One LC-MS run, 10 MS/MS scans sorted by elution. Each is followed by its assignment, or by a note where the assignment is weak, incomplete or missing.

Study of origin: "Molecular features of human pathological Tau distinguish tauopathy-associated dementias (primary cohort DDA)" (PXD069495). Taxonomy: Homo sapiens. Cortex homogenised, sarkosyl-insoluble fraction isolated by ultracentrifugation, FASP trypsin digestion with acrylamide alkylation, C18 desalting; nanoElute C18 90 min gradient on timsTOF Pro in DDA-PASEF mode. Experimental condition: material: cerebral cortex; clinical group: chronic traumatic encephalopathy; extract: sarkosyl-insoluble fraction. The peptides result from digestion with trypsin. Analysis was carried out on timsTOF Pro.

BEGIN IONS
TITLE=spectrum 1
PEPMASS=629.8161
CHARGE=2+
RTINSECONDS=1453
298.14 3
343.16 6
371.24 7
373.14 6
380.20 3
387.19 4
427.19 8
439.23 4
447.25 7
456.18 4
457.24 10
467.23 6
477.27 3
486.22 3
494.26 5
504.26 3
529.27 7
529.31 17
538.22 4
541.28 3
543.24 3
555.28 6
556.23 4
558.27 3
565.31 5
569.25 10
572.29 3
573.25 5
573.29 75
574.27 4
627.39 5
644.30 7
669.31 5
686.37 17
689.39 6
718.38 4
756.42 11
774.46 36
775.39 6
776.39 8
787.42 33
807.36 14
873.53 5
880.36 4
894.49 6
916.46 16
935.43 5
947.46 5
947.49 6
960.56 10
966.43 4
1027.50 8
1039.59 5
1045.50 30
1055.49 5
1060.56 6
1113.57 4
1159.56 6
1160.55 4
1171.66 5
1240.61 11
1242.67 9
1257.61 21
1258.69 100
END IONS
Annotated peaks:
- b3, 343.16
- internal NEE, 373.14
- y3-H2O, 387.19
- y5-H2O, 555.28
- b5-NH3, 556.23
- b5, 573.25
- y5, 573.29
- b6-NH3, 669.31
- y6, 686.37
- y7, 787.42
- y8, 916.46
- b9-NH3, 966.43
- y9-H2O, 1027.50
- y9, 1045.50
- y10, 1159.56
Best match: VNEETLPAEEK
Estimated confidence: near certain, 99%
Bonds covered: 6 of 10
From protein: Nesprin-1 (SYNE1, Q8NF91)

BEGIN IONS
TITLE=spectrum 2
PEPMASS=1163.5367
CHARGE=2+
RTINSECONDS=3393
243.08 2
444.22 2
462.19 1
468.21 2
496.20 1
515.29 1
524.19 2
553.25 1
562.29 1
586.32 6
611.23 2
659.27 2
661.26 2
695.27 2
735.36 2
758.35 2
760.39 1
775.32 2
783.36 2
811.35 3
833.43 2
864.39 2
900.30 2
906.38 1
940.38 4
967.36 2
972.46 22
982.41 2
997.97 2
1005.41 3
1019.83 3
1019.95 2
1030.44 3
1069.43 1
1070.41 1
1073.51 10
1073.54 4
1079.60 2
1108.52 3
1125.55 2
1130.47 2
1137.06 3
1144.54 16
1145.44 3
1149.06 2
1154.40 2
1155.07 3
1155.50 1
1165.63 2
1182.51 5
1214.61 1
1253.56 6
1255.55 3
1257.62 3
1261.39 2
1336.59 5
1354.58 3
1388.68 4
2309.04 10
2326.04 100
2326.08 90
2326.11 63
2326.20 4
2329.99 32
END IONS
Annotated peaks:
- b5, 496.20
- y5, 515.29
- y6, 586.32
- y15++, 758.35
- y8, 760.39
- b8, 811.35
- b9, 940.38
- y10, 972.46
- b10, 1069.43
- y11, 1073.51
- y12, 1144.54
- b11, 1182.51
- b12, 1253.56
- y13, 1257.62
- b13-H2O, 1336.59
- b13, 1354.58
- parent, 2326.04
Best match: SASSYSDIEEIATPDSSAPSSPK
Estimated confidence: very likely, 90%
Bonds covered: 10 of 22
From protein: Neuron navigator 1 (NAV1, Q8NEY1)

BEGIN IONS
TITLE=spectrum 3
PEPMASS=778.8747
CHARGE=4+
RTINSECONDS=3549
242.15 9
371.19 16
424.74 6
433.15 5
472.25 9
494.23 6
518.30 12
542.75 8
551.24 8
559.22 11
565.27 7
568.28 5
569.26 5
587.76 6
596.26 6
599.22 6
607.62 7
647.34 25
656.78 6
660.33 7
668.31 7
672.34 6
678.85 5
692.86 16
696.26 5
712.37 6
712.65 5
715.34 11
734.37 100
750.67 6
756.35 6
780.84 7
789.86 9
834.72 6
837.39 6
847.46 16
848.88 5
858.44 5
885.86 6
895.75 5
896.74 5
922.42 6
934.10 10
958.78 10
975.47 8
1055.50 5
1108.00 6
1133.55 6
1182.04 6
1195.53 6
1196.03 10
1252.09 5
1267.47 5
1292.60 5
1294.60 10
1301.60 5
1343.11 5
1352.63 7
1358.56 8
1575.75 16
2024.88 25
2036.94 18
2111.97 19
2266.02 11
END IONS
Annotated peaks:
- b2, 242.15
- internal AVEA, 371.19
- y4, 518.30
- b16+++, 607.62
- y5, 647.34
- y6, 734.37
- y14++, 837.39
- y7, 847.46
- y24+++, 934.10
- b17++, 975.47
- b10-H2O, 1055.50
- y11, 1292.60
- b18, 2036.94
- b20, 2266.02
Best match: LQAVEALC[Propionamide]SSQHTHMIESNDISEETIR
Estimated confidence: very likely, 90%
Bonds covered: 10 of 26
From protein: CAP-Gly domain-containing linker protein 2 (CLIP2, Q9UDT6)

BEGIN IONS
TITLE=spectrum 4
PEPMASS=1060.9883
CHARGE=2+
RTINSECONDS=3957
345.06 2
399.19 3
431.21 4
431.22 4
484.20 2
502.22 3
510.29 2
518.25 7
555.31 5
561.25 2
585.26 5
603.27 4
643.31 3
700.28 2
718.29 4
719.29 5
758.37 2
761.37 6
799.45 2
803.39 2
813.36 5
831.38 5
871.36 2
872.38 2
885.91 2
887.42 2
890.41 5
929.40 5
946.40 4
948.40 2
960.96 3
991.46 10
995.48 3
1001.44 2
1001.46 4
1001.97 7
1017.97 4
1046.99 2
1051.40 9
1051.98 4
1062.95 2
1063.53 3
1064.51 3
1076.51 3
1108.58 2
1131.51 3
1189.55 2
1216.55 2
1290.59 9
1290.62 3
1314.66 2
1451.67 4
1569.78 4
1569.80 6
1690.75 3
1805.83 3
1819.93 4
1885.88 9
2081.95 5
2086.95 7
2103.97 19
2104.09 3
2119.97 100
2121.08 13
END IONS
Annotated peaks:
- internal SPVD, 399.19
- y4, 431.21
- b5-H2O, 484.20
- b5, 502.22
- y5, 518.25
- b6-H2O, 585.26
- b6, 603.27
- b7-H2O, 700.28
- b7, 718.29
- y7, 761.37
- b8-H2O, 813.36
- b8, 831.38
- b17-NH3++, 885.91
- y8, 890.41
- b9, 946.40
- y9, 991.46
- b19++, 1001.46
- parent-H2O++, 1051.98
- y12, 1290.62
- b16, 1690.75
- y17, 1805.83
Best match: DSLGETDIDIATEDKSPVDT
Estimated confidence: near certain, 99%
Bonds covered: 12 of 19
From protein: 3',5'-cyclic-AMP phosphodiesterase 4B (PDE4B, Q07343)

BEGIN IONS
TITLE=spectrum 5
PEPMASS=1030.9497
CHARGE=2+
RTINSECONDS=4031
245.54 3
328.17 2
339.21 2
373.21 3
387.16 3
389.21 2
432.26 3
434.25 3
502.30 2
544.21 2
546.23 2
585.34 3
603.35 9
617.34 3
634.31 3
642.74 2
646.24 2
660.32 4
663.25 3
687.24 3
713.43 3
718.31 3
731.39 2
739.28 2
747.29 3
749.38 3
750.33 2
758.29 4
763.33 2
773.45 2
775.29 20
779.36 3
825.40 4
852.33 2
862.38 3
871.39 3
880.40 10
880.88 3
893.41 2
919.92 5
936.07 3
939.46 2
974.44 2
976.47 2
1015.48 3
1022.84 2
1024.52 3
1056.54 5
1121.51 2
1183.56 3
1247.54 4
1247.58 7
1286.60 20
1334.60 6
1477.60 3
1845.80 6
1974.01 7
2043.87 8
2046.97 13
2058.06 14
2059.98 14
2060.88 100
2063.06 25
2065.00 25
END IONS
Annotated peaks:
- b7, 646.24
- b8, 775.29
- y9, 939.46
- y12, 1286.60
- y17, 1845.80
- parent, 2060.88
Best match: GASSPDMEPSYGGGLFDM[Oxidation]VK
Estimated confidence: toss-up, 60%

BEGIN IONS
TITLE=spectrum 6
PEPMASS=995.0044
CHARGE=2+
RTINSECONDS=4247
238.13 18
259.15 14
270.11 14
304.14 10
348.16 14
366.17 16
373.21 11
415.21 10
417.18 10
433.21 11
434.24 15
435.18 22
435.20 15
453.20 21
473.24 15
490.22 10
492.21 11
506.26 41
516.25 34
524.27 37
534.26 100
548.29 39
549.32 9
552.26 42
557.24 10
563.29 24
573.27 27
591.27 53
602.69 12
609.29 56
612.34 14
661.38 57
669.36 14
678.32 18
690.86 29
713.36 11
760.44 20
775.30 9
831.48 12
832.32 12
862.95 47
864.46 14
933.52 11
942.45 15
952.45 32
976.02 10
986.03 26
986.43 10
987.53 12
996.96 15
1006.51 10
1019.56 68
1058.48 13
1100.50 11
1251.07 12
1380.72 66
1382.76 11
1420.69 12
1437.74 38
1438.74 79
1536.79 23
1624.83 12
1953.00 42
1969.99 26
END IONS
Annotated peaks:
- b3-H2O, 348.16
- b3, 366.17
- y3, 434.24
- b4-H2O, 435.18
- b4, 453.20
- b5-H2O, 534.26
- y4, 548.29
- b5, 552.26
- b6-H2O, 591.27
- b6, 609.29
- y5, 661.38
- y12++, 690.86
- y6, 760.44
- y7, 831.48
- y16++, 862.95
- b9-H2O, 952.45
- y9, 1019.56
- y12, 1380.72
- y13-NH3, 1420.69
- y13, 1437.74
- y14, 1536.79
Best match: TYTSVGPTYSTAVLNC[Propionamide]LK
Estimated confidence: near certain, 99%
Bonds covered: 11 of 17
From protein: Dual specificity calcium/calmodulin-dependent 3',5'-cyclic nucleotide phosphodiesterase 1B (PDE1B, Q01064)

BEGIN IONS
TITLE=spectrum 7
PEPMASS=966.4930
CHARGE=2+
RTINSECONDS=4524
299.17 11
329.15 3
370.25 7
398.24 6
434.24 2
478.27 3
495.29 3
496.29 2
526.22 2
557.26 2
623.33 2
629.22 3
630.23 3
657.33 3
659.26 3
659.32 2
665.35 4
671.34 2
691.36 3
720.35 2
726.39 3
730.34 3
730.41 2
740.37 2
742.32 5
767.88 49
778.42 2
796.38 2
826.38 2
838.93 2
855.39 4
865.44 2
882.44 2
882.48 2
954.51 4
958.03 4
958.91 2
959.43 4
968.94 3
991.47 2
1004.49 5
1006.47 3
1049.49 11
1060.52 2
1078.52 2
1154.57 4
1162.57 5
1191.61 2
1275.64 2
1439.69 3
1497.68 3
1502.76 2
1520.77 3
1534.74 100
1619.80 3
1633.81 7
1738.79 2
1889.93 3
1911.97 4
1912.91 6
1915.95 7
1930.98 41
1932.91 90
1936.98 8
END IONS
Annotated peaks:
- b3, 299.17
- a4, 370.25
- b4, 398.24
- b5-NH3, 478.27
- b5, 495.29
- y5, 665.35
- y14++, 767.88
- b8, 778.42
- y6, 796.38
- b9, 865.44
- y10, 1154.57
- y14, 1534.74
- y15, 1633.81
Best match: LGQVPPGESVTAMELEFK
Estimated confidence: very likely, 90%
Bonds covered: 7 of 17
From protein: Receptor-type tyrosine-protein phosphatase F (PTPRF, P10586)

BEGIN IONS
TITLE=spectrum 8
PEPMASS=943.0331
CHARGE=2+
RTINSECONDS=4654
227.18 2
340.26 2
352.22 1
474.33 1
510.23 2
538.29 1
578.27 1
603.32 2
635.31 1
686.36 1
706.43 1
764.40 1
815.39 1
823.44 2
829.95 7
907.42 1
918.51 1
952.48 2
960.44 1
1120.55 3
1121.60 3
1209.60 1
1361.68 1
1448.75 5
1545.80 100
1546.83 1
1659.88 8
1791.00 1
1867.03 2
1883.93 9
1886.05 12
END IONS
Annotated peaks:
- b2, 227.18
- b3, 340.26
- y4, 474.33
- y15-H2O++, 764.40
- y16++, 829.95
- y11, 1121.60
- y14, 1448.75
- y15, 1545.80
Best match: LLLPPTESGSESSITILK
Estimated confidence: very likely, 90%
Bonds covered: 5 of 17
From protein: Neural cell adhesion molecule L1-like protein (CHL1, O00533)

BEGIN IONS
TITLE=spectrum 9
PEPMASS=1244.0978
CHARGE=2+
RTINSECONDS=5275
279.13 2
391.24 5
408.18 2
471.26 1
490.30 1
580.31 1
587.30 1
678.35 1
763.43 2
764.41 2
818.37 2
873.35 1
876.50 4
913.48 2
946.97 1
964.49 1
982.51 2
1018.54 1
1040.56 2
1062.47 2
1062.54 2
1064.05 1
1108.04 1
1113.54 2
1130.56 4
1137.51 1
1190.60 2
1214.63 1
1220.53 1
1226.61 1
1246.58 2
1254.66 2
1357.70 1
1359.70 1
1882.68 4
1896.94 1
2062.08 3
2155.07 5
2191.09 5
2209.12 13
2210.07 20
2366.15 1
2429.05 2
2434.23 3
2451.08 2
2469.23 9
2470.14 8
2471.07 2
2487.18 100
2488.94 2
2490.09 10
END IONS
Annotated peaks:
- y3, 391.24
- y4, 490.30
- y6, 763.43
- b7, 818.37
- y7, 876.50
- y10, 1254.66
- y19, 2210.07
- parent, 2487.18
Best match: NYPLNSESDNVTNYIC[Propionamide]VVPFK
Estimated confidence: very likely, 90%
Bonds covered: 7 of 20
From protein: Vezatin (VEZT, Q9HBM0)

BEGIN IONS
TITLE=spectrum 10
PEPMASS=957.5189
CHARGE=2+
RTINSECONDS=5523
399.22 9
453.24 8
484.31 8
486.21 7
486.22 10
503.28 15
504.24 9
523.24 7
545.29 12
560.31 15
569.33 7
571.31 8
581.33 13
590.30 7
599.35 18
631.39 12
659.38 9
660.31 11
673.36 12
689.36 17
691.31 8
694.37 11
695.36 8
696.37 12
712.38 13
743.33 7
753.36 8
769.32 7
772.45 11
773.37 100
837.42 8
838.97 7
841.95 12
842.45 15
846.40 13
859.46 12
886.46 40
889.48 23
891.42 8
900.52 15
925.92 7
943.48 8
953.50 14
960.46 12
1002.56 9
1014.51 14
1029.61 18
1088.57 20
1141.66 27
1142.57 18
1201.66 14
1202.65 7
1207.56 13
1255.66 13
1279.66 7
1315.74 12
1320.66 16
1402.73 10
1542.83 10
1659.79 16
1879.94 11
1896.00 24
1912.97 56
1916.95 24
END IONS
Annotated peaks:
- internal IVDA, 399.22
- a6, 631.39
- b6, 659.38
- y6, 773.37
- y7, 886.46
- b8, 900.52
- y8, 1014.51
- b10, 1141.66
- y9, 1142.57
- y10, 1255.66
- y11, 1402.73
Best match: LIVDAFLQQLPNC[Propionamide]VNR
Estimated confidence: very likely, 90%
Bonds covered: 6 of 15
From protein: Regulator of nonsense transcripts 2 (UPF2, Q9HAU5)